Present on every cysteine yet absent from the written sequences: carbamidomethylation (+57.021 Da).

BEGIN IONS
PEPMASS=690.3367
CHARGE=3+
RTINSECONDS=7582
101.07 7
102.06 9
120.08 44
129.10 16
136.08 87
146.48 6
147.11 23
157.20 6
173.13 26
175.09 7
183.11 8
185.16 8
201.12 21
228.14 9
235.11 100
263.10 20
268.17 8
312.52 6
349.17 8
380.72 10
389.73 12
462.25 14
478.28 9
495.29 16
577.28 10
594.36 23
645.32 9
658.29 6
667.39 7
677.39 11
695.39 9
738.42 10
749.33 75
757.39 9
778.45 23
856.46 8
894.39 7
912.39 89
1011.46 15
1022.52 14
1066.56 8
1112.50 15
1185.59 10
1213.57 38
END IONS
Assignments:
| m/z | ion |
|---|---|
| 147.11 | y1+ +K |
| 349.17 | y3+ +SD |
| 462.25 | y4+ +L |
| 577.28 | y5+ +D |
| 749.33 | y7+ +GD |
| 912.39 | y8+ +Y |
| 1011.46 | y9+ +V |
| 1112.50 | y10+ +T |
| 1213.57 | y11+ +T |
| 263.10 | b2+ +DF |
| 757.39 | b7+ |
| 856.46 | b8+ +V |
| 129.10 | y1-H2O+ |
| 894.39 | y8-H2O+ |
| 235.11 | a2+ |
| 173.13 | int VT-CO |
| 183.11 | int VT-H2O |
| 201.12 | int VT |
| 228.14 | int LN |
| 268.17 | int PGL |
| 495.29 | int PGLNL |
| 594.36 | int PGLNLV |
| 120.08 | immonium F |
| 136.08 | immonium Y |
Suggested sequence: DFPGLNLVTTVYGDDLSDK, probability 99%
Modifications: none | Chemical formula: C92H141N21O33 | Share of listed intensity explained: 79% | Bonds covered: 11 of 18 | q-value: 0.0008 | Precursor neutral mass: 2067.988 Da

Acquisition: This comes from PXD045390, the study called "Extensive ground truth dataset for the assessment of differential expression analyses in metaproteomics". Proteins were cut into peptides with trypsin. Which instrument and fragmentation? Orbitrap Exploris 480 and HCD.